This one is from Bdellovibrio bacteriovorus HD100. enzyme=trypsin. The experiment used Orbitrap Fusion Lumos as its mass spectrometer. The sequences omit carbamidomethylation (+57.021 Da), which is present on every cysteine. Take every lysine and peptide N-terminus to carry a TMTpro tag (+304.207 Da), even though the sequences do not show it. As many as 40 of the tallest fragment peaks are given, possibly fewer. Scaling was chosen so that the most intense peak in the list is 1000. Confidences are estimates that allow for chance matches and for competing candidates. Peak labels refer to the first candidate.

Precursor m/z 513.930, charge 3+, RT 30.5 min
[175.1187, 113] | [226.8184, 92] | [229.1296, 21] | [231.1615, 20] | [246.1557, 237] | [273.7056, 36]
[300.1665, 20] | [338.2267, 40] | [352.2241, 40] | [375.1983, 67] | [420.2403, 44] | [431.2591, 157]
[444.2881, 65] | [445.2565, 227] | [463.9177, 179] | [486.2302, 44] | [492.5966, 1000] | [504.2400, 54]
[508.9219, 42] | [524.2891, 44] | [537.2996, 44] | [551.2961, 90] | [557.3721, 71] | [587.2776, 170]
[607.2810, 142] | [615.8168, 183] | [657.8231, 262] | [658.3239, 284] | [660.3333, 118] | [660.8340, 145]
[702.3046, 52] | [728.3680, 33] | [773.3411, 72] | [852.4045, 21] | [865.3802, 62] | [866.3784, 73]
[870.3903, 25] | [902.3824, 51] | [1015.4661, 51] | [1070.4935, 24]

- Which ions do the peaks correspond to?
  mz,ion
175.12,y1
246.16,y2
375.20,y3
504.24,y4
231.16,b1++
352.22,b3++
445.26,b5++
229.13,y2-NH3
486.23,y4-H2O
587.28,y5-CH4SO
702.30,y6-CH4SO
773.34,y7-CH4SO
902.38,y8-CH4SO
1015.47,y9-CH4SO
557.37,b2-NH3
492.60,p-CH4SO+++

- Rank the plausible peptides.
  RIEADM(ox)EEAR (almost certain, 99%)

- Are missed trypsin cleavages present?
  Count: 1. Location: after R1.

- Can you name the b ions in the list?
  b1, b3 and b5.

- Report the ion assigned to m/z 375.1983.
  The m/z 375.1983 peak is y3, meaning the last 3 residues (EAR), charge 1+.

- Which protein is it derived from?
  Disulfide interchange protein (Bd0789, Q6MPQ8), residues 213 to 222.